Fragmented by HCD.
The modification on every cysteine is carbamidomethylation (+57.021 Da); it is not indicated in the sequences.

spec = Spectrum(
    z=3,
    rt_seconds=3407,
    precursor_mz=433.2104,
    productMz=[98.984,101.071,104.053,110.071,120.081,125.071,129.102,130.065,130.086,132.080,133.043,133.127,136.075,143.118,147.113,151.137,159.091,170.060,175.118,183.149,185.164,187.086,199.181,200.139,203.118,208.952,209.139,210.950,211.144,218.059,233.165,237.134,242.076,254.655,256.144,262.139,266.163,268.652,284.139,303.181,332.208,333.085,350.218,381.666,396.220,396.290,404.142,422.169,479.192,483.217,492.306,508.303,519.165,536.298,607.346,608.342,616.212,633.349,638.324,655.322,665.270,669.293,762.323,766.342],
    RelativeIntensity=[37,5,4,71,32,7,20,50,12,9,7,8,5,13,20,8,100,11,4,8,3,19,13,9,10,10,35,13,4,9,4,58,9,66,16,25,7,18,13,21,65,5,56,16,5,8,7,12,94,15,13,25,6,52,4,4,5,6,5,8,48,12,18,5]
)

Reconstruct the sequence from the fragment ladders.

Precursor at m/z 433.2104 and 3+, hence neutral mass 1296.609 Da.

With water plus a proton (19.018) as the starting point, the y ladder from the C-terminus reads:
y1 147.113: +128.095 = K
y2 262.139: +115.026 = D
y3 422.169: +160.030 = C(+57.02)
y4 479.192: +57.023 = G
y5 665.270: +186.078 = W
y6 762.323: +97.053 = P
From the last y ion up to MH+: 535.29 = unidentified residues

b series, read from the N-terminus, starting from a proton (1.007):
b2 237.134: +236.127 = maybe H + V; order not shown
b3 350.218: +113.084 = L/I
b4 536.298: +186.080 = W
b5 633.349: +97.051 = P

Sequence with mass gaps: (236.127 Da)LWPWGCDK. Leu and Ile weigh the same, so both are written L.

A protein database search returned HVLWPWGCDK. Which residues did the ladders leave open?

The gap of 236.127 is HV, calculated 236.127.
Whole peptide: calculated 1296.607 Da, measured 1296.609.

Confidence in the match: firm
Peaks accounted for: 147.113 -> y1, 262.139 -> y2, 422.169 -> y3, 479.192 -> y4, 665.270 -> y5, 762.323 -> y6, 381.666 -> y6 2+, 237.134 -> b2, 350.218 -> b3, 536.298 -> b4, 268.652 -> b4 2+, 633.349 -> b5, 129.102 -> y1-H2O, 130.086 -> y1-NH3, 332.208 -> b3-H2O, 209.139 -> a2, 508.303 -> a4, 218.059 -> GC internal, 256.144 -> WP-CO internal, 284.139 -> WP internal, 333.085 -> GCD internal, 519.165 -> WGCD internal, 110.071 -> immonium H, 133.043 -> immonium C(cam), 159.091 -> immonium W